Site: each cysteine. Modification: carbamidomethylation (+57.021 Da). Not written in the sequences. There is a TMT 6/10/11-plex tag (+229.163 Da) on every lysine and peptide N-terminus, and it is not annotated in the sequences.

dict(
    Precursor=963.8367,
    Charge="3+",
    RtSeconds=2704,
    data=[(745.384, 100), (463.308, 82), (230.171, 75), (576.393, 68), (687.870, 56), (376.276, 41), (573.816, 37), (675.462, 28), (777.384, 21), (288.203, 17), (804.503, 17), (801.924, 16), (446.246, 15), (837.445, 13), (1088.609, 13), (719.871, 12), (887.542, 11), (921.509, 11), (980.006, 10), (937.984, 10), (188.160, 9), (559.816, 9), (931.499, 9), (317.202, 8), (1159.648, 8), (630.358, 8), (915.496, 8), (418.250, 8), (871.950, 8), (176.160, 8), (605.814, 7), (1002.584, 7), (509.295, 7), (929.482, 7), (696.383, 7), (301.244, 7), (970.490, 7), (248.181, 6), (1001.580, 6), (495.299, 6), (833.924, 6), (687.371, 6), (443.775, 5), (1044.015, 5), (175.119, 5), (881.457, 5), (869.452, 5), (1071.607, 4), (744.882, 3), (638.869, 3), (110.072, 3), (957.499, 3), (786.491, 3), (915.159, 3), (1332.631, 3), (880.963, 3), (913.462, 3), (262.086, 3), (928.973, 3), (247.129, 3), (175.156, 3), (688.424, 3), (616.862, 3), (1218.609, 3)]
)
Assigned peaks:
* 376.276 = y1
* 463.308 = y2
* 576.393 = y3
* 675.462 = y4
* 804.503 = y5
* 317.202 = b1
* 446.246 = b2
* 605.814 = b6(2+)
* 719.871 = b8(2+)
* 777.384 = b9(2+)
* 833.924 = b10(2+)
* 869.452 = b11(2+)
* 786.491 = y5-H2O
* 887.542 = y6-CH4SO
* 1001.580 = y7-CH4SO
* 1088.609 = y8-CH4SO
* 1159.648 = y9-CH4SO
* 418.250 = a2
* 230.171 = tag ion
* 1002.584 = y7-CH4SO M+1
Proposed peptide: SEMKM[Oxidation]EIDDLASNM[Oxidation]EVISK (confidence 65%); else SEM[Oxidation]KMEIDDLASNM[Oxidation]EVISK (confidence 35%)
Protein match: Myosin-1 (Myh1, Q5SX40); Protein positions: 1229-1247; Neutral mass: 2888.488 Da

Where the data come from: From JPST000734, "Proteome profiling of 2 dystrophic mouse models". Organism: Mus musculus. The sample: strain: C57BL/6 background; material: tibialis anterior muscle; health: mixed: healthy and Duchenne muscular dystrophy models; time: 80 weeks of age; multiplexed genotypes: wild type, mdx, mdx52 (3 mice each); fraction: IEF fraction 29. The protease used was trypsin. Mass spectrometer: Q Exactive. Fragmentation method: HCD.